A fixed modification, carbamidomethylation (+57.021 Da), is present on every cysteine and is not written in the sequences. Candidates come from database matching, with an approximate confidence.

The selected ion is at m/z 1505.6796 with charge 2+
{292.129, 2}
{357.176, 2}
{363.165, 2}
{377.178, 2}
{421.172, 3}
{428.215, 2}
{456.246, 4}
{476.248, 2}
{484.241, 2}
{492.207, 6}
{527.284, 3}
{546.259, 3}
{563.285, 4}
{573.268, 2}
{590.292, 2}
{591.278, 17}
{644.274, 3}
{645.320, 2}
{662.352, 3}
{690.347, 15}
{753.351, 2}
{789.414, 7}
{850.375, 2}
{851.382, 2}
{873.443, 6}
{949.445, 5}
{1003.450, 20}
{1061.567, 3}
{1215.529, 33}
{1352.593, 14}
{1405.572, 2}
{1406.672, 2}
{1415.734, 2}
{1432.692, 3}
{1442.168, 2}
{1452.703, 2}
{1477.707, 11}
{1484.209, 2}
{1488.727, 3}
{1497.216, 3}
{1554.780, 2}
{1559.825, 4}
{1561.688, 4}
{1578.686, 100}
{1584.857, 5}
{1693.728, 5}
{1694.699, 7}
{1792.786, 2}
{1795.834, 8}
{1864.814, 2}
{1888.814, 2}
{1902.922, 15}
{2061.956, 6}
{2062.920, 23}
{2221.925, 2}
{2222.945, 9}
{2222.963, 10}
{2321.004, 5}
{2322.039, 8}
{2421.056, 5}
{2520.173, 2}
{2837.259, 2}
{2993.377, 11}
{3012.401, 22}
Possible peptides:
1. AYGAEVVVCPTAVDPEHPDSYYNVSDR - secure
PTMs: only the fixed ones | Precursor error: -0.1 ppm | Bonds covered: 17 of 26 | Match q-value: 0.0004 | Protein's organism: Streptomyces rimosus | Residues the ladder does not order: A1-G3, P10-A12, P15-E16, P18-D19, S20-Y21, S25-R27
Peak assignments:
{292.129, 2} b3
{357.176, 2} internal GAEV
{363.165, 2} b4
{377.178, 2} y3
{421.172, 3} internal YGAE
{428.215, 2} none
{456.246, 4} none
{476.248, 2} y4
{484.241, 2} internal PTAVD
{492.207, 6} b5
{527.284, 3} none
{546.259, 3} none
{563.285, 4} a6
{573.268, 2} b6-H2O
{590.292, 2} y5
{591.278, 17} b6
{644.274, 3} none
{645.320, 2} none
{662.352, 3} a7
{690.347, 15} b7
{753.351, 2} y6
{789.414, 7} b8
{850.375, 2} none
{851.382, 2} none
{873.443, 6} none
{949.445, 5} b9
{1003.450, 20} y8
{1061.567, 3} none
{1215.529, 33} y10
{1352.593, 14} y11
{1405.572, 2} none
{1406.672, 2} none
{1415.734, 2} none
{1432.692, 3} b14
{1442.168, 2} none
{1452.703, 2} none
{1477.707, 11} none
{1484.209, 2} none
{1488.727, 3} none
{1497.216, 3} none
{1554.780, 2} none
{1559.825, 4} none
{1561.688, 4} none
{1578.686, 100} y13
{1584.857, 5} none
{1693.728, 5} y14
{1694.699, 7} none
{1792.786, 2} y15
{1795.834, 8} b17
{1864.814, 2} none
{1888.814, 2} none
{1902.922, 15} none
{2061.956, 6} y18
{2062.920, 23} none
{2221.925, 2} y19
{2222.945, 9} none
{2222.963, 10} none
{2321.004, 5} y20
{2322.039, 8} none
{2421.056, 5} b22
{2520.173, 2} none
{2837.259, 2} none
{2993.377, 11} none
{3012.401, 22} none

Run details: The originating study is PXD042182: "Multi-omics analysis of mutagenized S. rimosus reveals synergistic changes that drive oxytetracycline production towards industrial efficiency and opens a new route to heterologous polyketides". Organism of origin: Streptomyces rimosus subsp. rimosus. The sample: material: cells. Proteolysis was carried out with trypsin. Spectrometer: Q Exactive HF. Processing: isotope clusters collapsed and converted to charge 1; other peaks left as measured.